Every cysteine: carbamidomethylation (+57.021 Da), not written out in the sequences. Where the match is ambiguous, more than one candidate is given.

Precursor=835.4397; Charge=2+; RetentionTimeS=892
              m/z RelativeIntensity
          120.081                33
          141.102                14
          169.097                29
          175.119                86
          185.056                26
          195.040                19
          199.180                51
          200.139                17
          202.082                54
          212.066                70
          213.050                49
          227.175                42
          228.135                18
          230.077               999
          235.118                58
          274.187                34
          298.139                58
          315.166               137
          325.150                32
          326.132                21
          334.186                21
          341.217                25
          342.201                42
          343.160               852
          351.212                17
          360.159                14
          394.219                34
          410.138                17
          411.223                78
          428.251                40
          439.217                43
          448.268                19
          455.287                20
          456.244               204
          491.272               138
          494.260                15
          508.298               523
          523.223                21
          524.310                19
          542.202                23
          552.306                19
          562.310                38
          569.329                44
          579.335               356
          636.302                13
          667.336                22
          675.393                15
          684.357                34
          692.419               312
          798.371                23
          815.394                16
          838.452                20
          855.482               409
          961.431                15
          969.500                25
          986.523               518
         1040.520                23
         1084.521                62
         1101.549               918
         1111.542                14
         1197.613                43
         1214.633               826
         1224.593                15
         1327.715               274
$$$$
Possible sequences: {"DNLLLDMYLAPHVR": "firm, 99%"}
Calculated monoisotopic mass: 1668.8658 Da | Order not shown by the fragments: D1-N2, P11-H12
Peak assignments: y1 +R (175.119), y2 +V (274.187), y4 +PH (508.298), y5 +A (579.335), y6 +L (692.419), y7 +Y (855.482), y8 +M (986.523), y9 +D (1101.549), y10 +L (1214.633), y11 +L (1327.715), b2 +DN (230.077), b3 +L (343.160), b4 +L (456.244), b5 +L (569.329), b6 +D (684.357), b7 +M (815.394), y3-NH3 (394.219), y4-NH3 (491.272), y5-NH3 (562.310), y6-NH3 (675.393), y7-NH3 (838.452), y8-NH3 (969.500), y9-NH3 (1084.521), y10-NH3 (1197.613), b2-H2O (212.066), b2-NH3 (213.050), b3-H2O (325.150), b3-NH3 (326.132), b4-NH3 (439.217), b5-NH3 (552.306), b7-NH3 (798.371), b8-NH3 (961.431), a2 (202.082), a3 (315.166), a4 (428.251), int. AP-CO (141.102), int. AP (169.097), int. LL-CO (199.180), int. NL-CO (200.139), int. LL (227.175), int. NL (228.135), int. PH (235.118), int. PHV (334.186), int. NLL (341.217), int. LLD (342.201), int. LDM (360.159), int. DMY (410.138), int. LLLD (455.287), int. LDMY (523.223)

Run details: The protease here was trypsin. Which instrument? Orbitrap Fusion Lumos.